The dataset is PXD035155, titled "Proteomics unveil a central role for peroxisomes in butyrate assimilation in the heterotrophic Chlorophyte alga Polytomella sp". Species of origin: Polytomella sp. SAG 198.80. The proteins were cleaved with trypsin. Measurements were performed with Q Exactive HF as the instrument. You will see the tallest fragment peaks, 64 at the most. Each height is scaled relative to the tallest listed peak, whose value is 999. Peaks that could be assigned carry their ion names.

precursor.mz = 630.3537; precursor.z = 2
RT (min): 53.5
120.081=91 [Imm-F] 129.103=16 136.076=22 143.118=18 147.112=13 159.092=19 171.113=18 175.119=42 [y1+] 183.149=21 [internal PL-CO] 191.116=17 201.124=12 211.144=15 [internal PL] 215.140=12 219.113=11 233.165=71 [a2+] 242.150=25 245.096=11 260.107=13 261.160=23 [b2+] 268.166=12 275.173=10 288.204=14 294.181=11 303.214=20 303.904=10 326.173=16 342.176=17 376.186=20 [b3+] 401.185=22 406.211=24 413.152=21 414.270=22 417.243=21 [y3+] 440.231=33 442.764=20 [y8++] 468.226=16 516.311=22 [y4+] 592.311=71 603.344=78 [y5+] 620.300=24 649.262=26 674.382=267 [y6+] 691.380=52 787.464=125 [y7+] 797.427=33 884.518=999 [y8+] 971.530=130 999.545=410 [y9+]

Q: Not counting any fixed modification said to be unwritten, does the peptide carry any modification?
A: No modification to report.

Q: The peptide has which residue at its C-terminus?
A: The residue is arginine (R).

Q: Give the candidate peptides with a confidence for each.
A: FLDPLASVLER (99%)

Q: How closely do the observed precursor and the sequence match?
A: Calculated m/z: 630.3533; error: +0.6 ppm.

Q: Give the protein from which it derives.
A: Uncharacterized protein (PPAR00522_LOCUS6942, A0A7S0USD1, Polytomella parva), residues 80 to 90.